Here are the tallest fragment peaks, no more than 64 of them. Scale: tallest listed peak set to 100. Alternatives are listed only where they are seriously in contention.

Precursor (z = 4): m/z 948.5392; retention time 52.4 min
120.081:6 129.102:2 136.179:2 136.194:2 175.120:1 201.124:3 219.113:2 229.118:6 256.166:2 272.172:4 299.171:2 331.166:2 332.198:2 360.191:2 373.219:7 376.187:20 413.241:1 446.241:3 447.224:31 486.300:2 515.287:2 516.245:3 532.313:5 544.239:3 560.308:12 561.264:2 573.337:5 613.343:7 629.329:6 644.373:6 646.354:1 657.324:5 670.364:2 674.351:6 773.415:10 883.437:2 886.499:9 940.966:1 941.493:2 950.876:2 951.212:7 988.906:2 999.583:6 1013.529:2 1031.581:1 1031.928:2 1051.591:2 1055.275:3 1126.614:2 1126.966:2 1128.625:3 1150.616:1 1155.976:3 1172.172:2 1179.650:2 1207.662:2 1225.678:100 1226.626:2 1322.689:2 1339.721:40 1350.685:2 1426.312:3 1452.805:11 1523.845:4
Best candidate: AALASSQAQIPAIQVQIANLENAVSVLAGRAPGHIRR
Assignment confidence: low
Neutral mass: 3790.128 Da
Assignments:
120.081 6 ?
129.102 2 ?
136.179 2 ?
136.194 2 ?
175.120 1 y1
201.124 3 ?
219.113 2 ?
229.118 6 ?
256.166 2 b3
272.172 4 ?
299.171 2 ?
331.166 2 ?
332.198 2 ?
360.191 2 ?
373.219 7 ?
376.187 20 ?
413.241 1 ?
446.241 3 ?
447.224 31 ?
486.300 2 ?
515.287 2 ?
516.245 3 ?
532.313 5 ?
544.239 3 ?
560.308 12 ?
561.264 2 ?
573.337 5 ?
613.343 7 ?
629.329 6 b7
644.373 6 ?
646.354 1 ?
657.324 5 ?
670.364 2 ?
674.351 6 ?
773.415 10 ?
883.437 2 ?
886.499 9 ?
940.966 1 ?
941.493 2 b10
950.876 2 y27^3
951.212 7 ?
988.906 2 ?
999.583 6 ?
1013.529 2 ?
1031.581 1 ?
1031.928 2 ?
1051.591 2 ?
1055.275 3 ?
1126.614 2 y32^3
1126.966 2 ?
1128.625 3 ?
1150.616 1 ?
1155.976 3 ?
1172.172 2 ?
1179.650 2 ?
1207.662 2 ?
1225.678 100 ?
1226.626 2 ?
1322.689 2 ?
1339.721 40 ?
1350.685 2 ?
1426.312 3 ?
1452.805 11 ?
1523.845 4 ?

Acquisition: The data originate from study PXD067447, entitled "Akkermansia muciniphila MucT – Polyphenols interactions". Sample origin: Akkermansia muciniphila ATCC BAA-835. Conditions of this sample: strain: MucT (ATCC BAA-835); material: cells; medium: basal medium; treatment: vehicle control; time: 21 h. Digestion: trypsin. The mass spectrometer used was Orbitrap Exploris 480, with HCD as the fragmentation method.